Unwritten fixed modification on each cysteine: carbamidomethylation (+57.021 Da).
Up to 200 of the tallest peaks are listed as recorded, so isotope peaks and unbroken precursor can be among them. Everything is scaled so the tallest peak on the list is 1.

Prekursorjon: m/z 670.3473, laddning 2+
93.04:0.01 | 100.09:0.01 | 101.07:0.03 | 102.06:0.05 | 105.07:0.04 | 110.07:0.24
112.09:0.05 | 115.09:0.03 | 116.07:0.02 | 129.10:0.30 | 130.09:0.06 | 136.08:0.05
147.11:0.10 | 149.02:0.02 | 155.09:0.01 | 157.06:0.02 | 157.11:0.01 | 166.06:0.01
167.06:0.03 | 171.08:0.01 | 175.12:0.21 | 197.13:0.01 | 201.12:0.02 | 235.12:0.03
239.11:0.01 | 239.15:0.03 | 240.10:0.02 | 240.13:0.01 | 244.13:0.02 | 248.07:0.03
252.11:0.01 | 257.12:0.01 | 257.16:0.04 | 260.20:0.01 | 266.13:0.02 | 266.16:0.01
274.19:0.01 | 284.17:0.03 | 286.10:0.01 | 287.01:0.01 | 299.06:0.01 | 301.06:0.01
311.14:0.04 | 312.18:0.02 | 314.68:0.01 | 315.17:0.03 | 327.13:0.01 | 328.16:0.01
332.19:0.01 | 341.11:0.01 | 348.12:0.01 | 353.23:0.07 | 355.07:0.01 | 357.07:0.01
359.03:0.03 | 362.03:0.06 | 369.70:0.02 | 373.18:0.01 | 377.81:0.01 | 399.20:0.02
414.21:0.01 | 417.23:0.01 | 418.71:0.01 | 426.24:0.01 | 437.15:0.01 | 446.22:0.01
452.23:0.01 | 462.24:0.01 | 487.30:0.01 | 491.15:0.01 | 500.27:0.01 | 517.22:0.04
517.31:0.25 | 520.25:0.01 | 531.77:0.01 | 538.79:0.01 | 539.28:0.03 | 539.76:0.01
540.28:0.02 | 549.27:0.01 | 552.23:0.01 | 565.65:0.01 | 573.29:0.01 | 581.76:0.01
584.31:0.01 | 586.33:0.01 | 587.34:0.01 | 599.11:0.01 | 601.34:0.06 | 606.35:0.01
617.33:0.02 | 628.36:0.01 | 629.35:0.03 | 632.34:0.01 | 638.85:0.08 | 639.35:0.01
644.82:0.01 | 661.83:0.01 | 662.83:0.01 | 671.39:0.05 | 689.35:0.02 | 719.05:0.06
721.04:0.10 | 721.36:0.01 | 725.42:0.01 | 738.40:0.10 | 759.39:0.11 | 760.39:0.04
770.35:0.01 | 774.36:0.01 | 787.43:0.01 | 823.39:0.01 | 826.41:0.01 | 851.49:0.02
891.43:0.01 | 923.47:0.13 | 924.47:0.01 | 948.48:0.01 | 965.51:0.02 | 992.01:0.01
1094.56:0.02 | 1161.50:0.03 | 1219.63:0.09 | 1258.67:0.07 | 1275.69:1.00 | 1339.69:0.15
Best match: IM(+15.99)RPHGN(+0.98)SGVVR, probability 75%
Fragment ions:
110.07 imm H
112.09 imm R-17
157.11 y1-18
175.12 y1
197.13 b2-64
244.13 int. SGV
257.16 y2-17
274.19 y2
353.23 b3-64
417.23 b3
462.24 y9^2
517.31 y5
531.77 y10-17^2
587.34 b5-64
632.34 y6
661.83 precursor-17^2
689.35 y7
823.39 b7
826.41 y8
923.47 y9
924.47 y9 isotope
1339.69 precursor

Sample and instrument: Organism of origin: Schistosoma mansoni. Experimental condition: material: male posterior third (back end); time: adult, 45 days after mouse infection; sex: male. The digestion used trypsin.